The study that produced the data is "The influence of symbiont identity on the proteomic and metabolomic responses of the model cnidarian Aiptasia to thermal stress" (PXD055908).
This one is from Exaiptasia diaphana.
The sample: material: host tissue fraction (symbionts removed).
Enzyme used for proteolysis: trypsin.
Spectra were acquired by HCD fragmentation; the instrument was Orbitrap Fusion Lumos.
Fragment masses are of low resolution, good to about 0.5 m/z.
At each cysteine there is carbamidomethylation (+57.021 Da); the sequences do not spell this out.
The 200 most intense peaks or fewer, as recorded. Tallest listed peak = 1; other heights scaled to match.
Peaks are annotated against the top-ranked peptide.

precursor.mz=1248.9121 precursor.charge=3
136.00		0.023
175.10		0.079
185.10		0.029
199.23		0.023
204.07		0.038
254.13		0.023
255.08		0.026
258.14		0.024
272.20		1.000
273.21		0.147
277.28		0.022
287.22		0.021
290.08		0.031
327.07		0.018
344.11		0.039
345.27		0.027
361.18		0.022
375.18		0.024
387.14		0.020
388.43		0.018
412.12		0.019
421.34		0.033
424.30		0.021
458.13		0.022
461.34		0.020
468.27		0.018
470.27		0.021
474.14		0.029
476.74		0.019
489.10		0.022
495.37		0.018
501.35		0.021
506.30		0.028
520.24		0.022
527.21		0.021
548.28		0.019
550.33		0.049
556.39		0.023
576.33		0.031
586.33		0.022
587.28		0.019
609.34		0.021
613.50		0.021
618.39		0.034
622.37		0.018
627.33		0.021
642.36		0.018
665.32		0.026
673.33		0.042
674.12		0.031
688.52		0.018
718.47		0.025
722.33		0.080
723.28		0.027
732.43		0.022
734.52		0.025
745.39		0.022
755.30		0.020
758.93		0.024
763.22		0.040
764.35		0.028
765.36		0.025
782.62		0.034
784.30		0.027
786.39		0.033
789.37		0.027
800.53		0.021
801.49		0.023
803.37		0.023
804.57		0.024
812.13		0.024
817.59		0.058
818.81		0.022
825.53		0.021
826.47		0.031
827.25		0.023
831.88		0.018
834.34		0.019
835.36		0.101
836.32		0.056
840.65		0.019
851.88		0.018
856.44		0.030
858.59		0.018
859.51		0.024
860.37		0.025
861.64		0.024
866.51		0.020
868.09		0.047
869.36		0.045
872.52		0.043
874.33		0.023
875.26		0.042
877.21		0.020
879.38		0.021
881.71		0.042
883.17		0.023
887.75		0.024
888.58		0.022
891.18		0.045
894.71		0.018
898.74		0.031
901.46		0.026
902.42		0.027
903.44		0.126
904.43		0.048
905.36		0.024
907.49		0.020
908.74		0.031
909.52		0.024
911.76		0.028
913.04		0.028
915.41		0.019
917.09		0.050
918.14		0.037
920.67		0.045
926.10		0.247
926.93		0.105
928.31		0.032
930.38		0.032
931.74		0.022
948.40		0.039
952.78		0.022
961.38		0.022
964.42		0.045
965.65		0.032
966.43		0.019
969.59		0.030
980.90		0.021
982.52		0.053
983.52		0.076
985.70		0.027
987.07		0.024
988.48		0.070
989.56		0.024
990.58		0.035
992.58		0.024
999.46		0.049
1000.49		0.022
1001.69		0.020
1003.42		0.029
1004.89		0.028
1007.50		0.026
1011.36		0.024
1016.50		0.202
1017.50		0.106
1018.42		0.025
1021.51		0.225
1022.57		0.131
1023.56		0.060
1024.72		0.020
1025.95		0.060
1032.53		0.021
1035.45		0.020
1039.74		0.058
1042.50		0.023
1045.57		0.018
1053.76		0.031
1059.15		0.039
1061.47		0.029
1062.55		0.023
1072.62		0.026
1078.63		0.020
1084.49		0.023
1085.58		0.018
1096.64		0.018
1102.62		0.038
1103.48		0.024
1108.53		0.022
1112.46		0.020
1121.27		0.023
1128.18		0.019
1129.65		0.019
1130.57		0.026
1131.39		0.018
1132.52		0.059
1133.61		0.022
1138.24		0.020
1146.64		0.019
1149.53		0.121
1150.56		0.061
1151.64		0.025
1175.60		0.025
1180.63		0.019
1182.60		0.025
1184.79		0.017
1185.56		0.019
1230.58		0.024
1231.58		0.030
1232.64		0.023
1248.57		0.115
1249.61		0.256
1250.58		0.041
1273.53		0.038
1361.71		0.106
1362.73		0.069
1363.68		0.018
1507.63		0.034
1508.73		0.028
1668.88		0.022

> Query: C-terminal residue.
Arginine, R.

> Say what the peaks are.
175.10 y1+ +R; 272.20 y2+ +P; 387.14 y3+ +D; 550.33 y4+ +Y; 665.32 y5+ +D; 722.33 y6+ +G; 835.36 y7+ +L; 964.42 y8+ +E; 1021.51 y9+ +G; 1149.53 y10+ +Q; 1361.71 y12+ +IV; 1668.88 y15+ +GSY; 344.11 b3+ +DDI; 458.13 b4+ +N; 903.44 b7+ +CER; 1016.50 b8+ +L; 1273.53 b10+ +PC; 1507.63 b12+ +SF; 926.10 b16++; 1230.58 y11-H2O+; 136.00 Imm-Y; 723.28 y6+ iso1; 836.32 y7+ iso1; 904.43 b7+ iso1; 1017.50 b8+ iso1; 1022.57 y9+ iso1; 1150.56 y10+ iso1; 1508.73 b12+ iso1

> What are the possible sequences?
  DDINCERLPCSFGSQALLGSYIVQGELGDYDPR - 0.99

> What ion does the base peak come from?
mz=272.20; ion=y2+; description=the last 2 residues (PR), charge 1+

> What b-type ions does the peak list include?
b3, b4, b7, b8, b10, b12 and b16.

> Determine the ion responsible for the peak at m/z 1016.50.
The peak at m/z 1016.50 comes from b8+, that is, the first 8 residues (DDINCERL), charge 1+.